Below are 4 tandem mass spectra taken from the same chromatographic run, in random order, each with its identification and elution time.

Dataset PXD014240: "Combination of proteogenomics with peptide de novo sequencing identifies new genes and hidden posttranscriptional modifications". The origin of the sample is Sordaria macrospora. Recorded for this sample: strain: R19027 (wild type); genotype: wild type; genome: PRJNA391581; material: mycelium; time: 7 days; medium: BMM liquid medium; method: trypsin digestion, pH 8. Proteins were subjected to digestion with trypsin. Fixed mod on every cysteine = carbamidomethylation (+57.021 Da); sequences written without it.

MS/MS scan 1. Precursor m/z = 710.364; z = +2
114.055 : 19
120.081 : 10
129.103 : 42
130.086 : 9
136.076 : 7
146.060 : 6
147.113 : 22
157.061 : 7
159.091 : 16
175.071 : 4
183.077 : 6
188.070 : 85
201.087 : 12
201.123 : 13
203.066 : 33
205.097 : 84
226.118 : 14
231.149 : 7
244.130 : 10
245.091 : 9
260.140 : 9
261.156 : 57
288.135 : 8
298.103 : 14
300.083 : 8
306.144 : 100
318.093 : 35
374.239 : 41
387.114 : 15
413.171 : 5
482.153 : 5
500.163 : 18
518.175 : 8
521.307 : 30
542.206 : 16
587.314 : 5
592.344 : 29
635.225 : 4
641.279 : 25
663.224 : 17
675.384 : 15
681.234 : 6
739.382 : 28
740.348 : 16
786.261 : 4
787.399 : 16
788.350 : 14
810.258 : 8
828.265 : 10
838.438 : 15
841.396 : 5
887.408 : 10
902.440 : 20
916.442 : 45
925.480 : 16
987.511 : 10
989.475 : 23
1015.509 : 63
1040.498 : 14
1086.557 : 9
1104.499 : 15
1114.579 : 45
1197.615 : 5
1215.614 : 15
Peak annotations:
| m/z | ion |
|---|---|
| 120.08 | F immonium |
| 159.09 | W immonium |
| 205.10 | y1+ |
| 288.14 | y2-H2O+ |
| 306.14 | y2+ |
| 542.21 | internal-PDAEE |
| 587.31 | b5+ |
| 641.28 | internal-PDAEEV |
| 787.40 | b7+ |
| 916.44 | b8+ |
| 987.51 | a9+ |
| 1015.51 | b9+ |
| 1114.58 | b10+ |
| 1197.62 | b11-H2O+ |
| 1215.61 | b11+ |
What it could be: {"KVFPDAEEVVTW": 0.99}
Recorded at 67.5 min

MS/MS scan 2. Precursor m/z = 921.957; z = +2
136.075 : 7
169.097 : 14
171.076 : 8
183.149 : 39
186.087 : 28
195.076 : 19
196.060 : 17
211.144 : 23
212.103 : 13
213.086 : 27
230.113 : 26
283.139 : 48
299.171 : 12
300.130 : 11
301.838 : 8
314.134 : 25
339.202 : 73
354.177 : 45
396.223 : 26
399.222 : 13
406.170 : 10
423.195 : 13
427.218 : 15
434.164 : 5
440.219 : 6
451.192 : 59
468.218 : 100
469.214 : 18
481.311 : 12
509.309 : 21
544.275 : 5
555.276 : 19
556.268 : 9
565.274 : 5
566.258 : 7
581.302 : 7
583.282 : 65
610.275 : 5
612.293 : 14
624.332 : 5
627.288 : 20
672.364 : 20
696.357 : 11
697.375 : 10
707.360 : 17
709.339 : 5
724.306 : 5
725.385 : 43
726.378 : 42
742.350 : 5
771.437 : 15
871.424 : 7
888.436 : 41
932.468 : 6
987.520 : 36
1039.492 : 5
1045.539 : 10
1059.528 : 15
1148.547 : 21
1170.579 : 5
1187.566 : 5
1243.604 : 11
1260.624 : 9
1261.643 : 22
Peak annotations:
| m/z | ion |
|---|---|
| 136.08 | Y immonium |
| 212.10 | y2-H2O+ |
| 213.09 | y2-NH3+ |
| 230.11 | y2+ |
| 283.14 | y3-H2O+ |
| 299.17 | internal-IQG |
| 300.13 | internal-NAN |
| 314.13 | b3+ |
| 339.20 | internal-PIQ |
| 354.18 | internal-PANA |
| 396.22 | internal-PIQG |
| 399.22 | a4+ |
| 427.22 | b4+ |
| 468.22 | internal-PANAN |
| 509.31 | internal-PIQGL |
| 555.28 | b5+ |
| 566.26 | y6-NH3+ |
| 583.28 | y6+ |
| 612.29 | b6+ |
| 696.36 | y7+ |
| 725.39 | b7+ |
| 871.42 | b8-NH3+ |
| 888.44 | b8+ |
| 987.52 | b9+ |
| 1243.60 | b11-NH3+ |
| 1260.62 | b11+ |
What it could be: {"TDPIQGLYVCLPANANP": 0.99}
Recorded at 88.6 min

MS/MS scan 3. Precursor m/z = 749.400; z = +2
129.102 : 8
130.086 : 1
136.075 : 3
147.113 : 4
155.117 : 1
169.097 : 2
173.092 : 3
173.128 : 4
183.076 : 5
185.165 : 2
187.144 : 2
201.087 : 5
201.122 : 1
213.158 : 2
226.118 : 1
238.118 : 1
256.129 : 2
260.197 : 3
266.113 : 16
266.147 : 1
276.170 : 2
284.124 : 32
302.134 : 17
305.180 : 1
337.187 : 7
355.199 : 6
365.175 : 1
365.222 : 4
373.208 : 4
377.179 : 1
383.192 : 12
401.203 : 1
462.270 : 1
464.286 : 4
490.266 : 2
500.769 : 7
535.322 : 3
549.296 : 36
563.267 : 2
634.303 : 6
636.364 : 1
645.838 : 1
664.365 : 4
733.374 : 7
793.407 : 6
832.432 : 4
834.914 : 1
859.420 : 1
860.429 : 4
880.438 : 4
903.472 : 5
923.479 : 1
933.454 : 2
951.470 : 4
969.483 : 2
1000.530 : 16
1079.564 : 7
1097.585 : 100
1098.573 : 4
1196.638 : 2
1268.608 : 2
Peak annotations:
| m/z | ion |
|---|---|
| 129.10 | y1-H2O+ |
| 130.09 | y1-NH3+ |
| 147.11 | y1+ |
| 169.10 | internal-PA |
| 173.09 | a2+ |
| 183.08 | b2-H2O+ |
| 201.09 | b2+ |
| 201.12 | y2-NH3+ |
| 284.12 | b3-H2O+ |
| 302.13 | b3+ |
| 305.18 | y3+ |
| 373.21 | a4+ |
| 383.19 | b4-H2O+ |
| 401.20 | b4+ |
| 464.29 | internal-PPAVV |
| 500.77 | y10++ |
| 535.32 | internal-PPAVVA |
| 549.30 | y11++ |
| 563.27 | y5+ |
| 634.30 | y6+ |
| 733.37 | y7+ |
| 832.43 | y8+ |
| 903.47 | y9+ |
| 1000.53 | y10+ |
| 1079.56 | y11-H2O+ |
| 1097.59 | y11+ |
What it could be: {"EATVPPAVVAEESAK": 0.90}
Recorded at 39.8 min

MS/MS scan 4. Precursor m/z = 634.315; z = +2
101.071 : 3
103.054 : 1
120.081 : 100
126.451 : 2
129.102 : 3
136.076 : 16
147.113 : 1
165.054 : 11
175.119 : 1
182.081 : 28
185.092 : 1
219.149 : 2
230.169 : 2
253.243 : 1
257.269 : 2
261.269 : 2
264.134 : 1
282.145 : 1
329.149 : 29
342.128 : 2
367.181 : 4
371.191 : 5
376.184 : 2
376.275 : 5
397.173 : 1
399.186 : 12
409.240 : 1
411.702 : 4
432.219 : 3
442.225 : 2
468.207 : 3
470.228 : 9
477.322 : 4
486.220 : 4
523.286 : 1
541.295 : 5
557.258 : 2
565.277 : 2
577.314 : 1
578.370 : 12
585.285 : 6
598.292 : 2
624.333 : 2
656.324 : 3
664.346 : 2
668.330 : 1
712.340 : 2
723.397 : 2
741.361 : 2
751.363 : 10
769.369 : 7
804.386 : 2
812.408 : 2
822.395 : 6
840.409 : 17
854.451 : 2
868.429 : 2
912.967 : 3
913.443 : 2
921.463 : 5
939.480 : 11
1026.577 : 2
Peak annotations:
| m/z | ion |
|---|---|
| 120.08 | F immonium |
| 136.08 | Y immonium |
| 182.08 | y1+ |
| 185.09 | internal-PS |
| 329.15 | y2+ |
| 371.19 | internal-PTTA |
| 399.19 | internal-PSVD |
| 470.23 | b5+ |
| 668.33 | b7+ |
| 751.36 | b8-H2O+ |
| 769.37 | b8+ |
| 822.40 | b9-H2O+ |
| 840.41 | b9+ |
| 913.44 | y8+ |
| 921.46 | b10-H2O+ |
| 939.48 | b10+ |
What it could be: {"APSVDPTTAVFY": 0.99}
Recorded at 72.1 min